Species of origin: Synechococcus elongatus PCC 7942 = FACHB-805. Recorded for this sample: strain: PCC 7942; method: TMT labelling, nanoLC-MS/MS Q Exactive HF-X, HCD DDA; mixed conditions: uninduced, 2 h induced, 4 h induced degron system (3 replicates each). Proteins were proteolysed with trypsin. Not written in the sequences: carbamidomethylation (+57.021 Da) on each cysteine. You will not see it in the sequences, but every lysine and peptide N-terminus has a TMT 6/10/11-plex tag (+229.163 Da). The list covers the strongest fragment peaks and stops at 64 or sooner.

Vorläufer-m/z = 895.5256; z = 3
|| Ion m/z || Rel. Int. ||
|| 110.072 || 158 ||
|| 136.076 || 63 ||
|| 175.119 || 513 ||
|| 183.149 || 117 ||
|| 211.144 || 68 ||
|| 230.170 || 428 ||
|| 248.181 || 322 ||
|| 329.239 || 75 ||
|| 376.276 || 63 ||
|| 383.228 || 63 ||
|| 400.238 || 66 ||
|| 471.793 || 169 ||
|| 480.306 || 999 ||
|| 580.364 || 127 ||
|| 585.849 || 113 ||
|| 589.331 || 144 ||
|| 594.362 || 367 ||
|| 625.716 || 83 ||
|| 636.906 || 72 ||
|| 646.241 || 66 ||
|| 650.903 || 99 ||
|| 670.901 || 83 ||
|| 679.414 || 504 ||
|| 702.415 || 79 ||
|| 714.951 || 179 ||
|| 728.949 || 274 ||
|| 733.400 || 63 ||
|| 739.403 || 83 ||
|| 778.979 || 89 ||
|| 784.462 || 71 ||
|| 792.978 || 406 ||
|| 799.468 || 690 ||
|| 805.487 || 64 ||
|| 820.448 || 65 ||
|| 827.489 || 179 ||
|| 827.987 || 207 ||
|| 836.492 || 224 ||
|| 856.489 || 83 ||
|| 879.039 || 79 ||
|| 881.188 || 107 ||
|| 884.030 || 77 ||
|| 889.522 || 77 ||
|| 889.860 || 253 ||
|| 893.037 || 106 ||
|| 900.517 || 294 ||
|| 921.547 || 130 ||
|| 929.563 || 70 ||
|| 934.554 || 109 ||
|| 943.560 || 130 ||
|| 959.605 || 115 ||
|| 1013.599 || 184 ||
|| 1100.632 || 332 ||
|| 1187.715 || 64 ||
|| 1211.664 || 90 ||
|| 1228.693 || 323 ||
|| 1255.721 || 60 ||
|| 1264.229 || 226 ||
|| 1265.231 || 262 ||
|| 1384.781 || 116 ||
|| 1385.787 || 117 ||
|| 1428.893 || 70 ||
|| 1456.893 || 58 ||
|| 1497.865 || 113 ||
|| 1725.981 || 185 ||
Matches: {"RKTDVELGVQSLTPIATIER": "very strong"}
PTMs: only the fixed ones
Monoisotopic mass: 2683.5638 Da
Protein: SqdB (sqdB, Q54734)
Residues whose order the peaks leave open: R1-D4, V5-E6, A16-E19
Fragment assignments: [(480.306, "b4^2"), (799.468, "y7"), (175.119, "y1"), (679.414, "b8^2"), (230.170, "intact tag"), (792.978, "b10^2"), (594.362, "b6^2"), (1100.632, "y10"), (1228.693, "y11"), (900.517, "y8"), (728.949, "b9^2"), (889.860, "parent-NH3^3"), (836.492, "b11^2"), (827.987, "b11-NH3^2"), (1725.981, "y16"), (1013.599, "y9"), (827.489, "b11-H2O^2"), (471.793, "b4-NH3^2"), (589.331, "y5"), (943.560, "b13^2"), (1385.787, "y13 isotope"), (183.149, "internal-PI-CO"), (1384.781, "y13"), (959.605, "b4"), (585.849, "b6-NH3^2"), (1497.865, "y14"), (934.554, "b13-H2O^2"), (893.037, "b12^2"), (650.903, "b7^2"), (1211.664, "y11-NH3"), (670.901, "b8-NH3^2"), (702.415, "y6"), (884.030, "b12-H2O^2"), (889.522, "parent-H2O^3"), (784.462, "b10-NH3^2"), (1428.893, "a9"), (211.144, "internal-PI"), (400.238, "y7^2"), (1187.715, "b6"), (383.228, "internal-TPIA"), (1456.893, "b9")]